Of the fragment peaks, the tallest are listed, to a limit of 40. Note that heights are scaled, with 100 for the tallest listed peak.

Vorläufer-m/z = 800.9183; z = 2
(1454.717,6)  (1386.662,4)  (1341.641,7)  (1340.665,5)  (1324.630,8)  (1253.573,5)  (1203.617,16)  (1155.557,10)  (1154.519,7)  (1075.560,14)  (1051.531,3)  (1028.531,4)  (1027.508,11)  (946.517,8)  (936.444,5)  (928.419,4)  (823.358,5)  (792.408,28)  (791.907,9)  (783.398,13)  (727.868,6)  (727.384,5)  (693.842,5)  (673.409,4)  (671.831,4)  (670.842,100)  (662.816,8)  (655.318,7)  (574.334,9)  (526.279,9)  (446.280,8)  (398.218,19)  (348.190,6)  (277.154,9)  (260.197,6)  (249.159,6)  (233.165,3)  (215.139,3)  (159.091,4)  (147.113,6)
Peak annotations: y1 at 147.113; Imm-W at 159.091; a2 at 233.165; y2 at 260.197; b3 at 398.218; y3 at 446.280; b4 at 526.279; y4 at 574.334; b5 at 655.318; b10-NH3(2+) at 662.816; y10(2+) at 670.842; y5 at 673.409; y11(2+) at 727.384; b11(2+) at 727.868; precursor-H2O(2+) at 791.907; precursor-NH3(2+) at 792.408; y7 at 946.517; b8 at 1027.508; y8 at 1075.560; b9 at 1155.557; y9 at 1203.617; b10-NH3 at 1324.630; y10 at 1340.665; b10 at 1341.641; b11 at 1454.717
Suggested sequence: FIHQEC(+57.02)LVQWLK - confident
Modified residues: carbamidomethylation on C6 | Molecular formula: C75H113N19O18S | Calculated monoisotopic mass: 1599.8232 Da | Error: -0.7 ppm | Measured neutral mass: 1599.822 Da

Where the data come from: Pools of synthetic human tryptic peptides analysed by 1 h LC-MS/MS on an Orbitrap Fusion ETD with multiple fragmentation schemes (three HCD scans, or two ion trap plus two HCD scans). Conditions of this sample: run type: standard. Ion dissociation was performed by HCD. These are synthetic peptides, not a digest.